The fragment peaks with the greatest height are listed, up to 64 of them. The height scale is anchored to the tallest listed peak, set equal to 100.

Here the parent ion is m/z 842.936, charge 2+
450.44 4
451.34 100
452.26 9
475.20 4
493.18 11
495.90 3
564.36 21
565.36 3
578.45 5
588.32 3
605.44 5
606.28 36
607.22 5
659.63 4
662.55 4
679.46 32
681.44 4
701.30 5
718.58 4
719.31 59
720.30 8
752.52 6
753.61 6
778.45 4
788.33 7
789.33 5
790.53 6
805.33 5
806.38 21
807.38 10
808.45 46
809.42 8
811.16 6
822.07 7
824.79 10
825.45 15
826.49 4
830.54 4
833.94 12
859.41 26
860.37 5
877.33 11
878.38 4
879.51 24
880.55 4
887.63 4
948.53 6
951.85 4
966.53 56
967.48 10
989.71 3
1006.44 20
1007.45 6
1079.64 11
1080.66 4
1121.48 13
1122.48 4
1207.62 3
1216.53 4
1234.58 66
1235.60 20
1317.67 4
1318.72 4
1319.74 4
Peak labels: 451.34 -> y(1); 1234.58 -> b(11); 719.31 -> b(6); 966.53 -> y(6); 808.45 -> y(4); 606.28 -> b(5); 679.46 -> y(3); 859.41 -> b(8)-18; 879.51 -> y(5); 806.38 -> b(7); 564.36 -> y(2); 1235.60 -> b(11) iso1; 1006.44 -> b(9); 1121.48 -> b(10); 833.94 -> p-18^2+; 877.33 -> b(8); 493.18 -> b(4); 1079.64 -> y(7); 807.38 -> b(7) iso1; 967.48 -> y(6) iso1; 452.26 -> y(1) iso1; 720.30 -> b(6) iso1; 809.42 -> y(4) iso1; 788.33 -> b(7)-18; 948.53 -> y(6)-18; 790.53 -> y(4)-18; 1007.45 -> b(9) iso1; 701.30 -> b(6)-18; 860.37 -> b(8)-18 iso1; 607.22 -> b(5) iso1; 789.33 -> b(7)-18 iso1; 880.55 -> y(5) iso1; 1216.53 -> b(11)-18; 1080.66 -> y(7) iso1; 1122.48 -> b(10) iso1; 878.38 -> b(8) iso1; 475.20 -> b(4)-18; 588.32 -> b(5)-18; 565.36 -> y(2) iso1
Proposed sequence: (ac)-SM(ox)TDLLSAEDIK(tmtpro)
Assignment confidence: confident, 99%
Mods: acetylation on the N-terminus, oxidation on M2 and a TMTpro tag on K12
Elemental formula: C65[13C]7H122N14[15N]2O27S
Intensity explained: 85%
Bond coverage: 8 of 11
Protein match: Parvalbumin alpha (Pvalb, P02625)
Measured neutral mass: 1683.857 Da

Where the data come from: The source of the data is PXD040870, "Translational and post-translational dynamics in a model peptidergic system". This sample is of Rattus norvegicus origin. Conditions of this sample: strain: Sprague Dawley; material: supraoptic nucleus (neuronal cell bodies); group: treatments mixed within TMT plex: control and 48 h water deprivation; fraction: 12. The enzyme used for digestion was trypsin. The fragmentation method was CID, and the measurements were made on Orbitrap Fusion Lumos. Fragment m/z values are accurate only to about 0.5.